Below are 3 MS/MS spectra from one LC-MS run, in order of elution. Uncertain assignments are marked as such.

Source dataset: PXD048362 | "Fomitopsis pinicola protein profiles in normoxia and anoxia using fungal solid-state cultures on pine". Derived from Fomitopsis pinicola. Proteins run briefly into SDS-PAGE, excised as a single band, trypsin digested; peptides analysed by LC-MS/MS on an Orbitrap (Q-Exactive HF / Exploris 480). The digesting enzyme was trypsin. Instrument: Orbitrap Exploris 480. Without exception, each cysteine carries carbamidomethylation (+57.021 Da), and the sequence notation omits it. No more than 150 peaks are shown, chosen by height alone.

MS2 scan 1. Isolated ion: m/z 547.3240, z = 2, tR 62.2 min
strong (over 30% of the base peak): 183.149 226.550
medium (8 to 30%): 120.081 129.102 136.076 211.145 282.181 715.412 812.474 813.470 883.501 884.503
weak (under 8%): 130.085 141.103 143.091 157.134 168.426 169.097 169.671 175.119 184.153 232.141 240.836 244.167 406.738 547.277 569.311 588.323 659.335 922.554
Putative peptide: PLAPPINFPK
Conf.: low
Close rivals: PIAPPINFPK [low]
Neutral mass: 1092.633 Da
What each peak is under the best match: 244.167 -> y2 +PK, 715.412 -> y6, 812.474 -> y7 +P, 406.738 -> y7(2+), 883.501 -> y8 +A, 211.145 -> b2 +PL, 282.181 -> b3 +A, 129.102 -> y1-H2O, 130.085 -> y1-NH3, 183.149 -> a2, 141.103 -> AP-CO internal, 169.097 -> AP internal, 569.311 -> PPINF internal, 120.081 -> imm. F, 184.153 -> a2 13C, 813.470 -> y7 13C, 884.503 -> y8 13C

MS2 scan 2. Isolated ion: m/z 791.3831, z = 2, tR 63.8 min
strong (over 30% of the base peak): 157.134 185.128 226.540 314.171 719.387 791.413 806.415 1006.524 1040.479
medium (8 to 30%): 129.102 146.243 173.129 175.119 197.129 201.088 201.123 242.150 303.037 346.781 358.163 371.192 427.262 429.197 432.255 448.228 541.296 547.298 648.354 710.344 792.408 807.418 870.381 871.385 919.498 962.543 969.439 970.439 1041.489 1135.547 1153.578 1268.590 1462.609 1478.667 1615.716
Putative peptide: ALEDIAVCYDGTVR
Conf.: high
Bond coverage: 9 of 13; Neutral mass: 1580.752 Da; Residues whose order the peaks leave open: A1-L2, Y9-D10, G11-V13
What each peak is: 175.119 -> y1 +R, 432.255 -> y4 +GTV, 710.344 -> y6 +YD, 870.381 -> y7 +C, 969.439 -> y8 +V, 1040.479 -> y9 +A, 1268.590 -> y11 +DI, 185.128 -> b2 +AL, 314.171 -> b3 +E, 429.197 -> b4 +D, 1135.547 -> y10-H2O, 157.134 -> a2, 871.385 -> y7 13C, 970.439 -> y8 13C, 1041.489 -> y9 13C

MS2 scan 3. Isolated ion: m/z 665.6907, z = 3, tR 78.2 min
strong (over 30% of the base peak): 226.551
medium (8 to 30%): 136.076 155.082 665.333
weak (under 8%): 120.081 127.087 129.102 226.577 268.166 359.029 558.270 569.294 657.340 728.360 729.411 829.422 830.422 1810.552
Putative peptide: GPVPAVLTATSTATAVYYGR
Conf.: fairly high
Bond coverage: 4 of 19; Neutral mass: 1994.050 Da; Residues whose order the peaks leave open: G1-P2, V3-A13, T14-A15, Y17-R20
What each peak is: 558.270 -> y4, 657.340 -> y5 +V, 829.422 -> y7 +TA, 155.082 -> b2 +GP, 127.087 -> a2, 268.166 -> VPA internal, 136.076 -> imm. Y, 830.422 -> y7 13C